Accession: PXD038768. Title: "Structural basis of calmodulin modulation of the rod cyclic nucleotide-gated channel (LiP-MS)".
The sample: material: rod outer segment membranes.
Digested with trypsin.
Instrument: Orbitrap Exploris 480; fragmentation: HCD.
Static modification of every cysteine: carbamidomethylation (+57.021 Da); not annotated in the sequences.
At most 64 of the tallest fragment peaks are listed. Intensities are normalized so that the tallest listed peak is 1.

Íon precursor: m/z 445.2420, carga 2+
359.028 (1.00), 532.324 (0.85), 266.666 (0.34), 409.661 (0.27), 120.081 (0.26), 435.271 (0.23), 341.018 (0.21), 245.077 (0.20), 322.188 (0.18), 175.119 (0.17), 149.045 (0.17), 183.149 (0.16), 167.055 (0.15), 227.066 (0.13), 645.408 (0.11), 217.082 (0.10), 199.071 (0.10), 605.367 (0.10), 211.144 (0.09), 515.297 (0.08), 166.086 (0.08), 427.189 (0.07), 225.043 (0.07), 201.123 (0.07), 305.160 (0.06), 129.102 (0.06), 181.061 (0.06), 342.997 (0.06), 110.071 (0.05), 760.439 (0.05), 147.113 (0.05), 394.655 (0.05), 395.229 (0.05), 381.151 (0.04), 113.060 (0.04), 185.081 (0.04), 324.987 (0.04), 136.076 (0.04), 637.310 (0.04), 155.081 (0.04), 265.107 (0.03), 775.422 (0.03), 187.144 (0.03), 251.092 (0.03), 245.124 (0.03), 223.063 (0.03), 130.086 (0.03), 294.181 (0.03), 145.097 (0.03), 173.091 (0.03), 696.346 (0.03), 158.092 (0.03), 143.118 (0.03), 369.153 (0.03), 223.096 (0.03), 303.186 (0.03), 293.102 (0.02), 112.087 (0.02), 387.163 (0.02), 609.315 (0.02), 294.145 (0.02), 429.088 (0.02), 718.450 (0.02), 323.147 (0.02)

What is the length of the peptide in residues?
7 residues in total.

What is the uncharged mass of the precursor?
(m/z − 1.00728) × 2 = 888.469 Da.

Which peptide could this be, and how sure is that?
{"EDLPIFR": "firm"}

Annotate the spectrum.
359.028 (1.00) [?], 532.324 (0.85) [y4], 266.666 (0.34) [y4^2], 409.661 (0.27) [?], 120.081 (0.26) [Imm-F], 435.271 (0.23) [y3], 341.018 (0.21) [?], 245.077 (0.20) [b2], 322.188 (0.18) [y2], 175.119 (0.17) [y1], 149.045 (0.17) [?], 183.149 (0.16) [internal LP-28], 167.055 (0.15) [?], 227.066 (0.13) [b2-18], 645.408 (0.11) [y5], 217.082 (0.10) [a2], 199.071 (0.10) [?], 605.367 (0.10) [?], 211.144 (0.09) [internal LP], 515.297 (0.08) [y4-17], 166.086 (0.08) [?], 427.189 (0.07) [?], 225.043 (0.07) [?], 201.123 (0.07) [?], 305.160 (0.06) [y2-17], 129.102 (0.06) [?], 181.061 (0.06) [?], 342.997 (0.06) [?], 110.071 (0.05) [?], 760.439 (0.05) [y6], 147.113 (0.05) [?], 394.655 (0.05) [?], 395.229 (0.05) [?], 381.151 (0.04) [?], 113.060 (0.04) [?], 185.081 (0.04) [?], 324.987 (0.04) [?], 136.076 (0.04) [?], 637.310 (0.04) [?], 155.081 (0.04) [?], 265.107 (0.03) [?], 775.422 (0.03) [?], 187.144 (0.03) [?], 251.092 (0.03) [?], 245.124 (0.03) [?], 223.063 (0.03) [?], 130.086 (0.03) [?], 294.181 (0.03) [?], 145.097 (0.03) [?], 173.091 (0.03) [?], 696.346 (0.03) [?], 158.092 (0.03) [y1-17], 143.118 (0.03) [?], 369.153 (0.03) [?], 223.096 (0.03) [?], 303.186 (0.03) [?], 293.102 (0.02) [?], 112.087 (0.02) [Imm-R-17], 387.163 (0.02) [?], 609.315 (0.02) [?], 294.145 (0.02) [?], 429.088 (0.02) [?], 718.450 (0.02) [?], 323.147 (0.02) [?]

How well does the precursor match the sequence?
The error is -1.2 ppm, given a calculated m/z of 445.2425.

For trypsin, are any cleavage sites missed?
Zero missed sites.

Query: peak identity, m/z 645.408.
The ion y5 gives the peak at m/z 645.408; it corresponds to the last 5 residues (LPIFR), charge 1+.